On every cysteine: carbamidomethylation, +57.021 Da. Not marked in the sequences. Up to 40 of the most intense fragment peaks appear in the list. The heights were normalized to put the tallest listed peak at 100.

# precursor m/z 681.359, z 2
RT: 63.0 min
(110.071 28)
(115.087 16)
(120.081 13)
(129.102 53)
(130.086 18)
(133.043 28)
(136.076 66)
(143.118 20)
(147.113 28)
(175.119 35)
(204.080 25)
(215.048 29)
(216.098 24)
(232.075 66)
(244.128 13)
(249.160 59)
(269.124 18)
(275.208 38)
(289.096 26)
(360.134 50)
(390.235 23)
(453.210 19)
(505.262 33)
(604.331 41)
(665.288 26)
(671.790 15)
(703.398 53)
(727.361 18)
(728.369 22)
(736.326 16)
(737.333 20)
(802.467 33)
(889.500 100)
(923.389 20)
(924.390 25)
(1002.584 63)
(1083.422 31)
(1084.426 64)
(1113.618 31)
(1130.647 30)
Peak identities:
- y1 +K, 147.11
- y2 +K, 275.21
- y3 +D, 390.24
- y4 +D, 505.26
- y5 +V, 604.33
- y6 +V, 703.40
- y7 +V, 802.47
- y8 +S, 889.50
- y9 +L, 1002.58
- y10 +Q, 1130.65
- b2 +AC, 232.08
- b3 +Q, 360.13
- y1-H2O, 129.10
- y1-NH3, 130.09
- y10-NH3, 1113.62
- a2, 204.08
- int(DK), 244.13
- int(CQ), 289.10
- imm C(cam), 133.04
Peptide matches: {"ACQLSVVVDDKK": 0.99}
Mods: only the fixed ones | Chemical formula: C57H100N16O20S | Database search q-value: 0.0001 | Source protein: DNA (cytosine-5)-methyltransferase 1 (Dnmt1, P13864) | Protein's organism: Mus musculus

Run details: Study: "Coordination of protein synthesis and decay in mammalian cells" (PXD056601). Origin (species): Mus musculus. Proteins were proteolysed with trypsin. Acquisition: HCD on Orbitrap Exploris 480.